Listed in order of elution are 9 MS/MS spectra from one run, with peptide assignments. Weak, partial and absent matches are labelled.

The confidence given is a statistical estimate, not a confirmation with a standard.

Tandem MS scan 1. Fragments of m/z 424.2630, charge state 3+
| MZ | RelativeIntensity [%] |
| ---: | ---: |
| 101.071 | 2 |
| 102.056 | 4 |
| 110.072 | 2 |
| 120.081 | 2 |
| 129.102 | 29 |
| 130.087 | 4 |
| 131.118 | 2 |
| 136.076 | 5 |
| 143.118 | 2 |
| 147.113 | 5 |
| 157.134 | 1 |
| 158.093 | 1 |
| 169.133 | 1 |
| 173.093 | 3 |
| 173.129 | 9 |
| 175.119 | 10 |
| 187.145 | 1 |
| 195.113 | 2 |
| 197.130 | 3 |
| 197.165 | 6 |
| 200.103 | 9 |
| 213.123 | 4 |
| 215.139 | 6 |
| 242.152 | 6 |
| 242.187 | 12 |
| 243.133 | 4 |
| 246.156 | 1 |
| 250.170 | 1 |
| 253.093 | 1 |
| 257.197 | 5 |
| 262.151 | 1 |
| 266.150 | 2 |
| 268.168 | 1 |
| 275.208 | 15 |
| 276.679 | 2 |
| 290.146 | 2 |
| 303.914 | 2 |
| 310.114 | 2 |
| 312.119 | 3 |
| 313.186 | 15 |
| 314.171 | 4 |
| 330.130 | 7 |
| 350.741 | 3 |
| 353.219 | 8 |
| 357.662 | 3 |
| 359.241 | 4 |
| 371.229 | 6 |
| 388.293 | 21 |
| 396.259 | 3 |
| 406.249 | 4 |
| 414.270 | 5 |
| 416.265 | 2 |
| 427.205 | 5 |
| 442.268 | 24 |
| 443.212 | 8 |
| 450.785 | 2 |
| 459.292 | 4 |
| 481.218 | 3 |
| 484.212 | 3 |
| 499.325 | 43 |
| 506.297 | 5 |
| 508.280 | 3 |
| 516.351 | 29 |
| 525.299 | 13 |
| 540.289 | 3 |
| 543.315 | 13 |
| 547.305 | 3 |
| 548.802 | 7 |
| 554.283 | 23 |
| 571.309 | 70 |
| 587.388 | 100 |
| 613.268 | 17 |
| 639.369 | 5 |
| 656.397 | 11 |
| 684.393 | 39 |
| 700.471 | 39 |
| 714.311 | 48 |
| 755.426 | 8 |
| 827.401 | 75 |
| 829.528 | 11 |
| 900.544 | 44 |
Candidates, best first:
1. TAEKLLLNQLK, leaning
Assignments: [(101.071, "imm. Q"), (102.056, "imm. E"), (129.102, "y1-H2O"), (130.087, "y1-NH3"), (147.113, "y1"), (173.093, "b2"), (242.187, "y2-H2O"), (371.229, "y3-NH3"), (442.268, "b8++"), (506.297, "b9++"), (543.315, "b5"), (639.369, "b6-NH3"), (656.397, "b6")]

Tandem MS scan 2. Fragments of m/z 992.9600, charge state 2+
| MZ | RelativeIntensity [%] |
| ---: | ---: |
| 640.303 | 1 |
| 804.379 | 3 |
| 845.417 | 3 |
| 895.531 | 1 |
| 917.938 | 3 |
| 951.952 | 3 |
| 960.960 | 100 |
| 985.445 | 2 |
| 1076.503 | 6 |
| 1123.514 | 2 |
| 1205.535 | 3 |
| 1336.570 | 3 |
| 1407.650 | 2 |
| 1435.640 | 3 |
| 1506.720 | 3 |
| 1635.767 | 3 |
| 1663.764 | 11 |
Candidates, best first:
1. LAEQAERYDEMVVEM(ox)R, fairly confident
Assignments: [(845.417, "y7-CH4SO"), (960.960, "parent-CH4SO++"), (1076.503, "b9"), (1205.535, "b10"), (1336.570, "b11"), (1407.650, "a12"), (1435.640, "b12"), (1635.767, "a14"), (1663.764, "b14")]

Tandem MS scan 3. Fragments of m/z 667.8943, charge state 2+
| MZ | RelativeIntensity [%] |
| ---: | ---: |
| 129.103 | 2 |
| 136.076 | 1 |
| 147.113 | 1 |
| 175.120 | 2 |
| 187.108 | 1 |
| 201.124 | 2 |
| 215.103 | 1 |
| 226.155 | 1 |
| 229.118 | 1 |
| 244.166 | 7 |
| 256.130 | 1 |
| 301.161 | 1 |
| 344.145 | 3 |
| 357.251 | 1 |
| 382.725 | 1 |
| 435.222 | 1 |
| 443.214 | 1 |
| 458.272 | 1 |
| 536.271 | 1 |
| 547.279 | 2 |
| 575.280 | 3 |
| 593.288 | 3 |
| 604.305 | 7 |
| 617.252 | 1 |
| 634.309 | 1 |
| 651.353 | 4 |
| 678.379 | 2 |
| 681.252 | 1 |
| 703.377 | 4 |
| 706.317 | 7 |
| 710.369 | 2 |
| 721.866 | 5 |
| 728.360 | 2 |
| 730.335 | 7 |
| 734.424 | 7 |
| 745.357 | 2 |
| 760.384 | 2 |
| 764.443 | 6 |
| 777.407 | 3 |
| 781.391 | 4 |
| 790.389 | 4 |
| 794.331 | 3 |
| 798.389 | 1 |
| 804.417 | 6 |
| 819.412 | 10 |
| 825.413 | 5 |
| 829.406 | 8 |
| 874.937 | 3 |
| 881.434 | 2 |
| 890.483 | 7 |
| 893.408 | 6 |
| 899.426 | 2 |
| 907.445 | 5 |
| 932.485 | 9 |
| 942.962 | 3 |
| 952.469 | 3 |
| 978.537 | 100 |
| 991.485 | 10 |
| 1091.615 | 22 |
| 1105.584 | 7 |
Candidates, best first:
1. SGRPGPVLVDIPK, fairly confident
Assignments: [(129.103, "y1-H2O"), (147.113, "y1"), (187.108, "int VD-CO"), (201.124, "int DI-CO"), (215.103, "int VD"), (226.155, "y2-H2O"), (229.118, "int DI"), (244.166, "y2"), (301.161, "b3"), (357.251, "y3"), (382.725, "b8++"), (651.353, "b7"), (764.443, "b8"), (978.537, "b10"), (1091.615, "b11")]

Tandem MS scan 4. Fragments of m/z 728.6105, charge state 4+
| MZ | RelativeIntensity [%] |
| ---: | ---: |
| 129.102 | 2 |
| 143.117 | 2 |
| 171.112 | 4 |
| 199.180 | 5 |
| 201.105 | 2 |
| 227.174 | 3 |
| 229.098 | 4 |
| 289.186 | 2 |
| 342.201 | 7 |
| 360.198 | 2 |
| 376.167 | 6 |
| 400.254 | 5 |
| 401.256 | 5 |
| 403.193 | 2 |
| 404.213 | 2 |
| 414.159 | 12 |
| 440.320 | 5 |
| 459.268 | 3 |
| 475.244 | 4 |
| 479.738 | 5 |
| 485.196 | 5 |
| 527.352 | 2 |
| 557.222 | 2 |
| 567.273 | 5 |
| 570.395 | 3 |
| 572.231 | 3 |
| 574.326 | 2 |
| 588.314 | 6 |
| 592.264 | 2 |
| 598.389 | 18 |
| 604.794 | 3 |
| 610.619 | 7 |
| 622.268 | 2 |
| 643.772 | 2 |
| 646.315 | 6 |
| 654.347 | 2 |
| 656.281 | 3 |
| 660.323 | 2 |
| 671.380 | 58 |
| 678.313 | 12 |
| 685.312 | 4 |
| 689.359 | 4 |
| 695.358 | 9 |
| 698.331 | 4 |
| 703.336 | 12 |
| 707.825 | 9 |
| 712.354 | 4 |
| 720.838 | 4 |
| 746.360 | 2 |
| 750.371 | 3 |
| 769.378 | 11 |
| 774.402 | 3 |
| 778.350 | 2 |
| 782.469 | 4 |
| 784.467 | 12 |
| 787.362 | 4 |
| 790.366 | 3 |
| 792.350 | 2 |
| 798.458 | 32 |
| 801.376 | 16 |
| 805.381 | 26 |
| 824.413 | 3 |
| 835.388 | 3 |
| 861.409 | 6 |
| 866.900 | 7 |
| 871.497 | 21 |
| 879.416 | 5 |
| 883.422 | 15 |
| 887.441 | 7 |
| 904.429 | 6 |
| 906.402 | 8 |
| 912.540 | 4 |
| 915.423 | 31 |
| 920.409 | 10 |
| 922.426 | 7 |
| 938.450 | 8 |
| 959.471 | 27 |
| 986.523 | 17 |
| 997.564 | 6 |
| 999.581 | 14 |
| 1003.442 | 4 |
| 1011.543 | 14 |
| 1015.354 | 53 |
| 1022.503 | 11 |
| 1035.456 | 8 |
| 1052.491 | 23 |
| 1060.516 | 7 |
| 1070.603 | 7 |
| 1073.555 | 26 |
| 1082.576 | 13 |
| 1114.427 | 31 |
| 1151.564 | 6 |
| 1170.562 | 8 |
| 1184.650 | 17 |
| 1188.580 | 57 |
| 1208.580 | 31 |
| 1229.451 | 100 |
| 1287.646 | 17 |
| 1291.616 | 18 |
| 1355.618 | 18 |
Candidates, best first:
1. KVVISAPSNDAPMFVM(ox)GVNNEKYDAAK, confident
Assignments: [(129.102, "y1-H2O"), (289.186, "y3"), (376.167, "int PMF"), (404.213, "y4"), (414.159, "int PSND"), (440.320, "b4"), (485.196, "int PSNDA"), (527.352, "b5"), (567.273, "y5"), (570.395, "a6"), (598.389, "b6"), (604.794, "y11++"), (610.619, "y16+++"), (622.268, "int PMFVM(ox)"), (646.315, "y12-CH4SO++"), (678.313, "y12++"), (769.378, "y14-CH4SO++"), (782.469, "b8"), (801.376, "y14++"), (824.413, "y7"), (866.900, "y15++"), (883.422, "y16-CH4SO++"), (915.423, "y16++"), (938.450, "y8"), (1011.543, "b10"), (1035.456, "y9-NH3"), (1052.491, "y9"), (1082.576, "b11"), (1151.564, "y10"), (1208.580, "y11"), (1291.616, "y12-CH4SO"), (1355.618, "y12")]

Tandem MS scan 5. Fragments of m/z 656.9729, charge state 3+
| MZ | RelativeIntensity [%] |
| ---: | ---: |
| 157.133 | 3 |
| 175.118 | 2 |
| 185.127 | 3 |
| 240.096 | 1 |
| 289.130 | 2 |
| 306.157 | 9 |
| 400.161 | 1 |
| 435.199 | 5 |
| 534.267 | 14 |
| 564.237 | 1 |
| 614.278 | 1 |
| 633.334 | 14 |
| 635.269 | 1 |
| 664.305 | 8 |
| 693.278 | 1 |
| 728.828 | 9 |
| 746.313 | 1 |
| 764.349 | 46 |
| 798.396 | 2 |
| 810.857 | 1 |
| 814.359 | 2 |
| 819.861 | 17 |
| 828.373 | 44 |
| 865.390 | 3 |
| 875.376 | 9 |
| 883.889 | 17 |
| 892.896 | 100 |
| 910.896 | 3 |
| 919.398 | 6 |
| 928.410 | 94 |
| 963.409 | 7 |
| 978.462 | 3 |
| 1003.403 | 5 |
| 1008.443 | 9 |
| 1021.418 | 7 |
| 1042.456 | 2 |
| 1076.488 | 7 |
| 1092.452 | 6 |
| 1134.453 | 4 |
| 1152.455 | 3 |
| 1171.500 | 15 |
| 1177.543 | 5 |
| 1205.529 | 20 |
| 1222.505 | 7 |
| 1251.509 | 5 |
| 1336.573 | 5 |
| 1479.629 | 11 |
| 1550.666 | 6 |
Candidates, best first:
1. LAEQAERYDEMVVEMR, confident
Assignments: [(157.133, "a2"), (175.118, "y1"), (185.127, "b2"), (289.130, "y2-NH3"), (306.157, "y2"), (435.199, "y3"), (534.267, "y4"), (564.237, "int ERYD"), (633.334, "y5"), (664.305, "y10++"), (728.828, "y11++"), (764.349, "y12++"), (798.396, "b7"), (819.861, "y13-NH3++"), (828.373, "y13++"), (883.889, "y14-H2O++"), (892.896, "y14++"), (919.398, "y15-H2O++"), (928.410, "y15++"), (1008.443, "y8"), (1076.488, "b9"), (1171.500, "y9"), (1177.543, "a10"), (1205.529, "b10"), (1336.573, "b11")]

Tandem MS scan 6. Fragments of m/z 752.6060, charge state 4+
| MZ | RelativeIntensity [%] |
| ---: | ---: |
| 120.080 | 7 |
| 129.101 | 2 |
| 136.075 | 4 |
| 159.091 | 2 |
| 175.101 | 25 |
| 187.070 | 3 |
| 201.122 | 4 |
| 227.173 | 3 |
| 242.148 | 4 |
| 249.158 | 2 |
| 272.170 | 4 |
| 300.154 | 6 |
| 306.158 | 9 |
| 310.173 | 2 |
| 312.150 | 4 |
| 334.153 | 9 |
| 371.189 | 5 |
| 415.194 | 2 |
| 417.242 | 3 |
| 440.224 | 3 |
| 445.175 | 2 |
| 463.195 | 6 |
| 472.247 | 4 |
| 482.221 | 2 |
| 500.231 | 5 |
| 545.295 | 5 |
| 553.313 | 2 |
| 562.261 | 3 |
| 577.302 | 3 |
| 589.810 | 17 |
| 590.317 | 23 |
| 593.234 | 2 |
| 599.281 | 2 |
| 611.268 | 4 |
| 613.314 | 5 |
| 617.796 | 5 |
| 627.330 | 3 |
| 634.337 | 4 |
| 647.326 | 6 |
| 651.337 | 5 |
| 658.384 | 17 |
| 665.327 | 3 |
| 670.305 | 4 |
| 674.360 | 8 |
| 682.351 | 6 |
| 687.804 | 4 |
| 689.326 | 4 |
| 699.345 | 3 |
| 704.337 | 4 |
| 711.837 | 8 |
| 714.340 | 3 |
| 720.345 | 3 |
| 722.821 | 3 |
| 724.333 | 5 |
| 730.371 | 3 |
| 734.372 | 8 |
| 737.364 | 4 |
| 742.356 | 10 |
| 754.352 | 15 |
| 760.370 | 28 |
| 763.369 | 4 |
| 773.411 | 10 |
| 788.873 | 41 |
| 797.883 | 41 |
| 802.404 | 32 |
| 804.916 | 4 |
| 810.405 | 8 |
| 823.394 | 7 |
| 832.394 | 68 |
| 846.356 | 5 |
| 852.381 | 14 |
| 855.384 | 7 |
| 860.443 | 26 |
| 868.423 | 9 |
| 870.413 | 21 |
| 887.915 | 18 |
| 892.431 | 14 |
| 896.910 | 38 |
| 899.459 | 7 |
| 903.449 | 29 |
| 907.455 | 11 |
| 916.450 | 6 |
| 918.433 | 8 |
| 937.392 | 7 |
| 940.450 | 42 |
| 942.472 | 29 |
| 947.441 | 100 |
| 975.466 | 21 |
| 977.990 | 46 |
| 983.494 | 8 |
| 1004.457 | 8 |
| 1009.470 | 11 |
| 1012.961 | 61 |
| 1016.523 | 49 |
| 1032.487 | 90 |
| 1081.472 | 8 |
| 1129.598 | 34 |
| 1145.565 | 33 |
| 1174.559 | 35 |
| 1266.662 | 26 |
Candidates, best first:
1. LQELEEQIMTESGPEDERLEALYER, fairly confident
Assignments: [(136.075, "imm. Y"), (242.148, "b2"), (371.189, "b3"), (500.231, "int QELE"), (589.810, "y9++"), (613.314, "b5"), (647.326, "y10++"), (651.337, "y5"), (711.837, "y11++"), (724.333, "b6-H2O"), (742.356, "b6"), (760.370, "y12++"), (763.369, "y6-NH3"), (788.873, "y13++"), (823.394, "y14-H2O++"), (832.394, "y14++"), (870.413, "b7"), (887.915, "y15-H2O++"), (896.910, "y15++"), (947.441, "y16++"), (983.494, "b8"), (1004.457, "y17-NH3++"), (1012.961, "y17++")]

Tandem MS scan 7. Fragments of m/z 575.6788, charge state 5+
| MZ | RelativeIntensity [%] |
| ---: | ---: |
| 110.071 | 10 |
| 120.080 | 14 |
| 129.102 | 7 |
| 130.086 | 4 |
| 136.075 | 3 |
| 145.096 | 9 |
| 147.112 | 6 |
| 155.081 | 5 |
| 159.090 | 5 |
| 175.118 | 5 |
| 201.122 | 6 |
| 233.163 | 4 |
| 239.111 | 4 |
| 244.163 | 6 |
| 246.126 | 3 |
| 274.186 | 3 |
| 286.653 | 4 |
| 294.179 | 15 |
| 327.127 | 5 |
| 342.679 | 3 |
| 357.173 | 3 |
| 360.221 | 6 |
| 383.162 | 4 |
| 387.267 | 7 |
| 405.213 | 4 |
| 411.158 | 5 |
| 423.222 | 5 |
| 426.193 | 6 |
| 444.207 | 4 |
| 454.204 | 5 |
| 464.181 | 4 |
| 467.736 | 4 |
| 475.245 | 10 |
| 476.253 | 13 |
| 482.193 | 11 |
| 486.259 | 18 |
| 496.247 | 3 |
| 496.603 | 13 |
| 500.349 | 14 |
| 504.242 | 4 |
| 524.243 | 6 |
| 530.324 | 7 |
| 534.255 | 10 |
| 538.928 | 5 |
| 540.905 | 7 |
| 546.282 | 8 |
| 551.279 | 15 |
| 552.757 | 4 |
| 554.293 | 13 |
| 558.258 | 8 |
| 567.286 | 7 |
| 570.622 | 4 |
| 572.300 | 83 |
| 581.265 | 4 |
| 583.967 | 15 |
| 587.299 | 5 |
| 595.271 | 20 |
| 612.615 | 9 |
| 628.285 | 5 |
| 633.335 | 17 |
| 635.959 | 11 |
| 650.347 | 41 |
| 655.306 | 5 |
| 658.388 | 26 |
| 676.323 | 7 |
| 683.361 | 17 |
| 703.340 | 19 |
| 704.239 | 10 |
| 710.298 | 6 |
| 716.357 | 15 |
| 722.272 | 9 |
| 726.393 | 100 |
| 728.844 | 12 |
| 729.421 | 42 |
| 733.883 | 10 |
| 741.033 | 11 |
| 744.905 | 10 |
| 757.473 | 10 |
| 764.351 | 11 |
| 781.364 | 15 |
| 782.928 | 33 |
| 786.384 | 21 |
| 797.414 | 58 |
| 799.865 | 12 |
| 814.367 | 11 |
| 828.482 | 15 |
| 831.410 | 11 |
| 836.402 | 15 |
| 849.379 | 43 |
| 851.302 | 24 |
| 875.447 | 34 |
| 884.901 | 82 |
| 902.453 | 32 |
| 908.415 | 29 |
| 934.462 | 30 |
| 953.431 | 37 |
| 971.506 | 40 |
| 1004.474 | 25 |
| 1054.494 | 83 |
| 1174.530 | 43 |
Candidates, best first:
1. ATAGDTHLGGEDFDNRLVAHFVQEFK, fairly confident
Assignments: [(110.071, "imm. H"), (120.080, "imm. F"), (129.102, "y1-H2O"), (130.086, "y1-NH3"), (145.096, "a2"), (147.112, "y1"), (155.081, "b2-H2O"), (294.179, "y2"), (357.173, "int VQE"), (405.213, "y3-H2O"), (411.158, "int GDTH"), (423.222, "y3"), (467.736, "y7++"), (496.603, "y12+++"), (504.242, "int FVQE"), (534.255, "y4-NH3"), (551.279, "y4"), (583.967, "y14+++"), (650.347, "y5"), (703.340, "y18+++"), (741.033, "y19+++"), (797.414, "y6"), (875.447, "y14++"), (934.462, "y7"), (1054.494, "y18++")]

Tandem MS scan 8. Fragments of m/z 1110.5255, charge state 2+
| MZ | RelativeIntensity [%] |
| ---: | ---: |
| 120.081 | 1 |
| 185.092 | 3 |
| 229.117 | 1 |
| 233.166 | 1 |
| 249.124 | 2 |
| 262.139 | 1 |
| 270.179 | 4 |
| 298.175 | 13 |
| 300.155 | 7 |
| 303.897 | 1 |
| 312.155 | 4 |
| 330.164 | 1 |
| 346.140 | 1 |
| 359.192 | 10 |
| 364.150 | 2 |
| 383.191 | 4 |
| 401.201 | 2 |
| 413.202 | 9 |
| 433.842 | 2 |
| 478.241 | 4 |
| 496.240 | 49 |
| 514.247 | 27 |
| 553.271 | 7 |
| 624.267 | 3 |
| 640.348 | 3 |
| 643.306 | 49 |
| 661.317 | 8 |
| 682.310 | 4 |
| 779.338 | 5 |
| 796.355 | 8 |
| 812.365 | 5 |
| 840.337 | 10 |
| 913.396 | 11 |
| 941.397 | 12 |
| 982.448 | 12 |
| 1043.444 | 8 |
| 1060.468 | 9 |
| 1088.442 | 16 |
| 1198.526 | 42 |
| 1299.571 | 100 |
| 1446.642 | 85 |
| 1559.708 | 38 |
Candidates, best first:
1. (ac)-AALDTFLFTSESVNEGHPDK, confident
Assignments: [(120.081, "imm. F"), (185.092, "b2"), (229.117, "int LD"), (249.124, "int TF"), (262.139, "y2"), (270.179, "a3"), (298.175, "b3"), (300.155, "int ALD"), (312.155, "int LDT-H2O"), (330.164, "int LDT"), (346.140, "int DTF-H2O"), (359.192, "y3"), (364.150, "int DTF"), (401.201, "int ALDT"), (413.202, "b4"), (478.241, "y4-H2O"), (496.240, "b5-H2O"), (514.247, "b5"), (553.271, "y5"), (643.306, "b6-H2O"), (661.317, "b6"), (682.310, "y6"), (779.338, "y7-NH3"), (796.355, "y7"), (982.448, "y9"), (1198.526, "y11"), (1299.571, "y12"), (1446.642, "y13"), (1559.708, "y14")]

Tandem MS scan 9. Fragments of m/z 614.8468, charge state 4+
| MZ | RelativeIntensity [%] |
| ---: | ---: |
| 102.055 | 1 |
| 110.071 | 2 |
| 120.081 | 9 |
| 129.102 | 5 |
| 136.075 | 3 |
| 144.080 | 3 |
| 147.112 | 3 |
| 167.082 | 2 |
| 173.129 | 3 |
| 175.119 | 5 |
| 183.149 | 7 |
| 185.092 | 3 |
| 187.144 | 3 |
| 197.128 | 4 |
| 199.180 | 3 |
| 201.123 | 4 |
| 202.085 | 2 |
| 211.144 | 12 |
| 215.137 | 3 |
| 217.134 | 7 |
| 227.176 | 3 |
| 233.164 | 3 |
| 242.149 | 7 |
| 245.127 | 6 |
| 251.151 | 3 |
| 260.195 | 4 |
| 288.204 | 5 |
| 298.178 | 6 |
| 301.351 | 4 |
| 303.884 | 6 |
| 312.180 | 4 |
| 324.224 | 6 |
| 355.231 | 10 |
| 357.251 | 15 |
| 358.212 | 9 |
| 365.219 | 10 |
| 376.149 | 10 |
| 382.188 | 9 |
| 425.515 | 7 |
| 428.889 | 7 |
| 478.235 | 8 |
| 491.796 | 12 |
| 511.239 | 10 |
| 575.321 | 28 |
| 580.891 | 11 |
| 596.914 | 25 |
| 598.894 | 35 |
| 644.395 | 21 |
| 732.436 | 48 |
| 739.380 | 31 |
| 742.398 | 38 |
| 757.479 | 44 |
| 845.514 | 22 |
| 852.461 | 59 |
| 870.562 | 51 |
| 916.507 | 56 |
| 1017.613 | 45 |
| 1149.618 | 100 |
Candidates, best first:
1. IKEEEILEPLIPSILANLEHR, fairly confident
Assignments: [(102.055, "imm. E"), (110.071, "imm. H"), (175.119, "y1"), (298.178, "int IPS"), (312.180, "y2"), (575.321, "y10++"), (739.380, "y6"), (742.398, "b6"), (852.461, "y7"), (1149.618, "y10")]
Likely co-fragmented peptide: LPFLLSLSPLK, charge 2, m/z 614.39; its peaks: y1 147.112, b2 211.144, y2 260.195, y3 357.251, b3 358.212, y6 644.395, y7 757.479, y8 870.562

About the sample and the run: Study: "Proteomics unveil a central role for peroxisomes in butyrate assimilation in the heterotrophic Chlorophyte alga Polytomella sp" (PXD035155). organism=Polytomella sp. SAG 198.80. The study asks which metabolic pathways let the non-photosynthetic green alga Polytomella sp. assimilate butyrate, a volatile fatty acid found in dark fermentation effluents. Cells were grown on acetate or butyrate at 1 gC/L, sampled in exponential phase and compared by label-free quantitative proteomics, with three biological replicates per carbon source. Conditions of this sample: strain: SAG 198.80; material: cells; medium: HAP medium with acetate (1 gC/L); time: exponential growth phase. The peptides come from proteins digested with trypsin. Analysis was carried out on Q Exactive HF.